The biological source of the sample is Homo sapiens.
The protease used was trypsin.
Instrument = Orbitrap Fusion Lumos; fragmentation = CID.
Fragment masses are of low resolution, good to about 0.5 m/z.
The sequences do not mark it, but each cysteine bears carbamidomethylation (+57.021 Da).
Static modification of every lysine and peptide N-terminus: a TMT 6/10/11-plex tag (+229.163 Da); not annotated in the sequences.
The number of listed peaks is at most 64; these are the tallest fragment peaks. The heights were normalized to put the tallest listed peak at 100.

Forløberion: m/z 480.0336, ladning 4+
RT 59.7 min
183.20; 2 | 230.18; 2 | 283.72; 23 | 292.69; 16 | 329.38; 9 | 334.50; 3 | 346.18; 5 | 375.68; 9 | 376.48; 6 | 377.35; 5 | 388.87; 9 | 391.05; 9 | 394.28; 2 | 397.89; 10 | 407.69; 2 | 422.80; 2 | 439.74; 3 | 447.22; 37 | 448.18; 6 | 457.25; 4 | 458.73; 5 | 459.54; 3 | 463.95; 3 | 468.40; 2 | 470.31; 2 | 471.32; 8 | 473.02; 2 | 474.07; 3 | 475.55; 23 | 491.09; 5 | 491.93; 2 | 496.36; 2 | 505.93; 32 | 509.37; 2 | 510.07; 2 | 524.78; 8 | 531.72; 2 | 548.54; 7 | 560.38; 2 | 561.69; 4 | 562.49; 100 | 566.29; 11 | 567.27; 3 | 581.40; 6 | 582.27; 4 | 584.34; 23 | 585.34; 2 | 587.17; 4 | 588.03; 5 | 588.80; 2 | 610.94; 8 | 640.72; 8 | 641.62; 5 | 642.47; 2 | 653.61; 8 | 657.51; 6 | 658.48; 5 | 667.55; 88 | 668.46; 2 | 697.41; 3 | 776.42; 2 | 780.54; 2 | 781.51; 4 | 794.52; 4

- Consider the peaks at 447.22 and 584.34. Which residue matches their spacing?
  The observed gap, 137.12, agrees with the residue mass of histidine (H), 137.06.

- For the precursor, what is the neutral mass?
  (m/z − 1.00728) × 4 = 1916.105 Da.

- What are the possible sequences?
  YKPYLPLHTNGR [99%]

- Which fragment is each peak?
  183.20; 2 [none] | 230.18; 2 [none] | 283.72; 23 [none] | 292.69; 16 [y(5)^2] | 329.38; 9 [none] | 334.50; 3 [none] | 346.18; 5 [y(3)] | 375.68; 9 [b(2)^2] | 376.48; 6 [none] | 377.35; 5 [none] | 388.87; 9 [y(7)-18^2] | 391.05; 9 [none] | 394.28; 2 [none] | 397.89; 10 [y(7)^2] | 407.69; 2 [none] | 422.80; 2 [none] | 439.74; 3 [none] | 447.22; 37 [y(4)] | 448.18; 6 [y(4) iso1] | 457.25; 4 [none] | 458.73; 5 [none] | 459.54; 3 [none] | 463.95; 3 [none] | 468.40; 2 [none] | 470.31; 2 [none] | 471.32; 8 [none] | 473.02; 2 [none] | 474.07; 3 [none] | 475.55; 23 [precursor-18^4] | 491.09; 5 [none] | 491.93; 2 [none] | 496.36; 2 [none] | 505.93; 32 [b(4)^2] | 509.37; 2 [none] | 510.07; 2 [none] | 524.78; 8 [b(9)^3] | 531.72; 2 [none] | 548.54; 7 [none] | 560.38; 2 [none] | 561.69; 4 [none] | 562.49; 100 [b(5)^2] | 566.29; 11 [y(5)-18] | 567.27; 3 [none] | 581.40; 6 [none] | 582.27; 4 [none] | 584.34; 23 [y(5)] | 585.34; 2 [y(5) iso1] | 587.17; 4 [none] | 588.03; 5 [none] | 588.80; 2 [none] | 610.94; 8 [b(6)^2] | 640.72; 8 [none] | 641.62; 5 [none] | 642.47; 2 [none] | 653.61; 8 [none] | 657.51; 6 [none] | 658.48; 5 [none] | 667.55; 88 [b(7)^2] | 668.46; 2 [none] | 697.41; 3 [y(6)] | 776.42; 2 [none] | 780.54; 2 [none] | 781.51; 4 [none] | 794.52; 4 [y(7)]